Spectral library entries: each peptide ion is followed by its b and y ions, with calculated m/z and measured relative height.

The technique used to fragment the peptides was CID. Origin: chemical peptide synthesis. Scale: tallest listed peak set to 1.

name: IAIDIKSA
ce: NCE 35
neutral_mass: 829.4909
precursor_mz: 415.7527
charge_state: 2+
peak_mz: [177.087,185.128,298.213,305.182,323.692,359.211,371.229,526.324,533.293,646.377,654.419,717.414,741.451]
RelativeIntensity: [0.030,0.430,0.080,0.040,0.170,0.040,0.040,0.040,0.330,1.000,0.030,0.130,0.010]
ion: ["y2","b2","b3","y3","y6^2+","y7^2+","b7^2+","b5","y5","y6","b6","y7","b7"]

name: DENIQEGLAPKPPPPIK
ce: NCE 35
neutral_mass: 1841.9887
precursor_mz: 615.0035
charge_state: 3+
peak_mz: [227.655,245.077,359.120,437.281,454.302,472.204,472.800,529.342,551.355,557.853,598.301,600.262,622.374,646.828,648.408,686.403,695.354,729.305,742.945,743.880,776.503,786.326,792.407,799.967,848.949,864.488,873.556,899.411,970.448]
RelativeIntensity: [0.010,0.110,0.130,0.050,0.020,0.130,0.320,0.040,0.010,0.150,0.030,0.070,0.170,0.010,0.070,0.630,0.020,0.050,0.370,0.050,0.010,0.010,0.070,1.000,0.030,0.020,0.040,0.050,0.020]
ion: ["y4^2+","b2","b3","y8^2+","y4","b4","y9^2+","y10^2+","y5","y11^2+","b11^2+","b5","y12^2+","b12^2+","y6","y13^2+","b13^2+","b6","y14^2+","b14^2+","y7","b7","b15^2+","y15^2+","b16^2+","y16^2+","y8","b8","b9"]

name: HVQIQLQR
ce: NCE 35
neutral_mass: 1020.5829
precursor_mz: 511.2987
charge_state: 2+
peak_mz: [175.119,237.135,303.178,365.193,416.262,442.769,478.277,544.320,606.336,657.404,719.420,785.463,847.478,884.531]
RelativeIntensity: [0.020,0.350,0.020,0.030,0.050,0.020,0.050,0.110,0.030,0.220,0.030,1.000,0.030,0.210]
ion: ["y1","b2","y2","b3","y3","y7^2+","b4","y4","b5","y5","b6","y6","b7","y7"]

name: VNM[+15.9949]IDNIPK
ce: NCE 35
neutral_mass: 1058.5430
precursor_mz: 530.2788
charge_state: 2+
peak_mz: [214.119,244.166,350.205,357.250,361.154,423.723,471.293,474.238,480.745,586.320,589.265,699.404,703.308,816.392,846.439,913.445,960.482]
RelativeIntensity: [0.210,1.000,0.020,0.180,0.260,0.300,0.320,0.280,0.950,0.540,0.170,0.670,0.150,0.700,0.590,0.200,0.110]
ion: ["b2","y2","y6^2+","y3","b3","y7^2+","y4","b4","y8^2+","y5","b5","y6","b6","b7","y7","b8","y8"]

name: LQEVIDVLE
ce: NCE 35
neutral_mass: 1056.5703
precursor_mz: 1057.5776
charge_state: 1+
peak_mz: [371.193,470.261,583.345,588.324,687.392,698.372,797.440,816.435,910.524]
RelativeIntensity: [0.020,0.070,0.100,0.040,0.010,0.170,1.000,0.030,0.880]
ion: ["b3","b4","b5","y5","y6","b6","b7","y7","b8"]

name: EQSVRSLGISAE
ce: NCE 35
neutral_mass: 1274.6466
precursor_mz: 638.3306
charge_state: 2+
peak_mz: [219.098,258.108,306.130,345.140,416.730,419.214,429.227,444.209,476.235,485.769,509.780,529.285,564.804,573.809,589.319,600.310,676.351,687.342,800.426,832.452,857.448,931.521,970.532,1018.553,1057.564,1128.601]
RelativeIntensity: [0.080,0.040,0.580,0.010,0.010,0.070,0.010,0.020,0.240,0.040,0.070,0.070,0.300,0.110,0.090,0.070,0.050,0.040,0.210,0.120,0.080,0.030,1.000,0.110,0.090,0.030]
ion: ["y2","b2","y3","b3","y8^2+","y4","b8^2+","b4","y5","b9^2+","y10^2+","b10^2+","b11^2+","y11^2+","y6","b5","y7","b6","b7","y8","b8","y9","b9","y10","b10","b11"]

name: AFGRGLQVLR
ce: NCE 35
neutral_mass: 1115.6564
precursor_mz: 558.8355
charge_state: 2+
peak_mz: [175.119,219.113,276.134,288.203,301.674,343.221,365.703,387.271,415.238,421.272,432.235,449.783,471.780,489.257,515.330,523.317,602.341,628.414,685.436,730.399,829.468,841.537,898.558,942.552]
RelativeIntensity: [0.377,0.101,0.043,0.159,0.014,0.043,0.043,0.145,0.116,0.058,0.406,0.174,0.029,0.043,0.319,0.087,0.101,0.145,1.000,0.507,0.594,0.029,0.014,1.000]
ion: ["y1","b2","b3","y2","b6^2+","y6^2+","b7^2+","y3","b8^2+","y7^2+","b4","y8^2+","b9^2+","b5","y4","y9^2+","b6","y5","y6","b7","b8","y7","y8","b9"]

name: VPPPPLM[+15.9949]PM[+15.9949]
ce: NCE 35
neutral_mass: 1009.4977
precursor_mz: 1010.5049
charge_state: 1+
peak_mz: [488.287,601.371,620.278,717.331,748.406,814.384,845.459,911.437]
RelativeIntensity: [0.040,0.020,0.030,0.050,0.300,1.000,0.020,0.170]
ion: ["b5","b6","y5","y6","b7","y7","b8","y8"]

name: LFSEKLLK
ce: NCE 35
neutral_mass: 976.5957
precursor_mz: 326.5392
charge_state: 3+
peak_mz: [147.113,187.144,251.192,260.197,261.160,359.229,373.281,432.763]
RelativeIntensity: [0.020,0.010,0.020,0.020,0.110,0.800,0.020,1.000]
ion: ["y1","y3^2+","y4^2+","y2","b2","y6^2+","y3","y7^2+"]

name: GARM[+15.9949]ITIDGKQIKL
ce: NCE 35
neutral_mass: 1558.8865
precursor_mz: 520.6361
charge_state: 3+
peak_mz: [187.144,260.197,285.167,315.221,323.671,343.732,373.281,380.213,401.245,432.202,437.726,457.787,466.237,501.340,508.311,530.284,545.286,564.853,594.314,629.434,638.371,646.334,650.856,686.456,714.903,716.421,759.418,801.483,874.445,914.567,931.467,1059.562]
RelativeIntensity: [0.028,0.194,0.056,0.056,0.250,0.722,0.056,0.083,0.167,0.083,0.306,0.194,0.056,0.167,0.389,0.056,0.222,0.056,0.222,0.111,0.056,0.417,1.000,0.250,0.500,0.167,0.250,0.444,0.389,0.139,0.056,0.028]
ion: ["y3^2+","y2","b3","y5^2+","b6^2+","y6^2+","y3","b7^2+","y7^2+","b4","b8^2+","y8^2+","b9^2+","y4","y9^2+","b10^2+","b5","y10^2+","b11^2+","y5","y11^2+","b6","b12^2+","y6","b13^2+","y12^2+","b7","y7","b8","y8","b9","b10"]

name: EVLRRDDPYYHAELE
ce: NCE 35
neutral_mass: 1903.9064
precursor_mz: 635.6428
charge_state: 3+
peak_mz: [261.145,385.219,442.733,654.405,722.852,758.371,761.346,822.892,879.434,884.458,1021.463]
RelativeIntensity: [0.020,0.030,1.000,0.030,0.080,0.070,0.040,0.220,0.060,0.020,0.200]
ion: ["y2","b6^2+","b7^2+","b5","b11^2+","b12^2+","y6","b13^2+","b14^2+","b7","y8"]